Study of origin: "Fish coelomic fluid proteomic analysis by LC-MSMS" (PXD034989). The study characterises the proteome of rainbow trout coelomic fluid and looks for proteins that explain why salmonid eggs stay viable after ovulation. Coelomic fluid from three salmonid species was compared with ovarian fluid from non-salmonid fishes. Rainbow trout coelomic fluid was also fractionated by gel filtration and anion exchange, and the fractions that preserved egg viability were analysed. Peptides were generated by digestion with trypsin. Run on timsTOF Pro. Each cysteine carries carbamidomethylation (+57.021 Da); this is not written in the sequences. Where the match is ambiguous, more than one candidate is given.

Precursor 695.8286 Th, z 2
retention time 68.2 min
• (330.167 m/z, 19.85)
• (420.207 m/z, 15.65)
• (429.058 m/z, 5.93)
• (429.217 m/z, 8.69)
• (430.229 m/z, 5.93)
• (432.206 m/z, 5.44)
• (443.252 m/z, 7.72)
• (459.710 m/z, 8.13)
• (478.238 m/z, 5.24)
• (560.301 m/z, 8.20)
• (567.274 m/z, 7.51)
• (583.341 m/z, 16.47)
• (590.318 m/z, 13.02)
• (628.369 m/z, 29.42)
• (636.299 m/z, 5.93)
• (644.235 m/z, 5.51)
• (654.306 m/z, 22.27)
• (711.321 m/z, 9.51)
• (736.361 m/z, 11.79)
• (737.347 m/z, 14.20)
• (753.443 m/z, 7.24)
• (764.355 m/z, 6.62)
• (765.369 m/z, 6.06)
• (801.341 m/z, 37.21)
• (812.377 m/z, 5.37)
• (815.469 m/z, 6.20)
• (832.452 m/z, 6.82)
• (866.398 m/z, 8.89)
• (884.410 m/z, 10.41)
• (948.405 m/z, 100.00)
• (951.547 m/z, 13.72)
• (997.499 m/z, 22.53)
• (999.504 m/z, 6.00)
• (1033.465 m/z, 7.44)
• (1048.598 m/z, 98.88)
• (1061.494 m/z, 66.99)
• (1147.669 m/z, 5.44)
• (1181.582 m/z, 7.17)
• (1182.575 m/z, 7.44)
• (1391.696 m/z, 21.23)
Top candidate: TDILFM[Oxidation]SFDASK [0.99]
PTMs: oxidation on M6
Theoretical neutral mass: 1389.6486 Da
Precursor error: -4.3 ppm
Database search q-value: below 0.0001
Precursor neutral mass: 1389.643 Da
Stretches of unproven order: T1-I3, D9-K12
Ions assigned:
• (330.167 m/z, 19.85) [b3]
• (420.207 m/z, 15.65) [y4]
• (429.058 m/z, 5.93) [?]
• (429.217 m/z, 8.69) [?]
• (430.229 m/z, 5.93) [?]
• (432.206 m/z, 5.44) [?]
• (443.252 m/z, 7.72) [b4]
• (459.710 m/z, 8.13) [?]
• (478.238 m/z, 5.24) [?]
• (560.301 m/z, 8.20) [?]
• (567.274 m/z, 7.51) [y5]
• (583.341 m/z, 16.47) [?]
• (590.318 m/z, 13.02) [b5]
• (628.369 m/z, 29.42) [?]
• (636.299 m/z, 5.93) [y6-H2O]
• (644.235 m/z, 5.51) [?]
• (654.306 m/z, 22.27) [y6]
• (711.321 m/z, 9.51) [?]
• (736.361 m/z, 11.79) [?]
• (737.347 m/z, 14.20) [b6]
• (753.443 m/z, 7.24) [?]
• (764.355 m/z, 6.62) [?]
• (765.369 m/z, 6.06) [?]
• (801.341 m/z, 37.21) [y7]
• (812.377 m/z, 5.37) [?]
• (815.469 m/z, 6.20) [?]
• (832.452 m/z, 6.82) [?]
• (866.398 m/z, 8.89) [?]
• (884.410 m/z, 10.41) [y8-CH4SO]
• (948.405 m/z, 100.00) [y8]
• (951.547 m/z, 13.72) [?]
• (997.499 m/z, 22.53) [y9-CH4SO]
• (999.504 m/z, 6.00) [?]
• (1033.465 m/z, 7.44) [?]
• (1048.598 m/z, 98.88) [?]
• (1061.494 m/z, 66.99) [y9]
• (1147.669 m/z, 5.44) [?]
• (1181.582 m/z, 7.17) [?]
• (1182.575 m/z, 7.44) [?]
• (1391.696 m/z, 21.23) [?]